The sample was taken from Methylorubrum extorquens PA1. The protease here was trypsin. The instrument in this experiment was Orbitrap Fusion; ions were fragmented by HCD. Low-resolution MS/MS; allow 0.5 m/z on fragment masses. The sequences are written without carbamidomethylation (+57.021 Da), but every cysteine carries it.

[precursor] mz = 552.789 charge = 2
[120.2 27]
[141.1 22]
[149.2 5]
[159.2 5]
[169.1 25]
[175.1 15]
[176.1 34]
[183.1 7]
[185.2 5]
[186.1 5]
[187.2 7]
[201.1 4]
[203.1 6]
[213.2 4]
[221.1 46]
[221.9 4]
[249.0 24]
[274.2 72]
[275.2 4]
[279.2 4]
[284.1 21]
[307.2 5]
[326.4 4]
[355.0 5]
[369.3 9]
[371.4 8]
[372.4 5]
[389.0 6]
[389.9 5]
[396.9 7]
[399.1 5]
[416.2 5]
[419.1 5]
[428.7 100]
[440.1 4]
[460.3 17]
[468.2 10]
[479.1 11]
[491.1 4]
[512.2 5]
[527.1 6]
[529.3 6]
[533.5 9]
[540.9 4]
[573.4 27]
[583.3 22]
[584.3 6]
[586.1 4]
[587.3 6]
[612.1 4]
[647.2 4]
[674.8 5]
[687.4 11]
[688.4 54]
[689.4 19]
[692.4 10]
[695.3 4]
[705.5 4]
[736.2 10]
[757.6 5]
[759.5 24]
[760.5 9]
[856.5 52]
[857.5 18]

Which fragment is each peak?
y1 175.1 | y2 274.2 | y4 460.3 | y5 573.4 | y6 688.4 | y7 759.5 | y8 856.5 | y8(2+) 428.7 | b2 249.0 | b4-H2O 399.1 | a2 221.1 | y6 iso1 689.4 | y7 iso1 760.5 | y8 iso1 857.5

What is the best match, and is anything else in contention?
FTPADIADVR
Posterior probability: 0.99
Also possible: none found

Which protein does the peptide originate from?
Quinolinate synthase (nadA, A0A2N9AQX7), residues 213 to 222.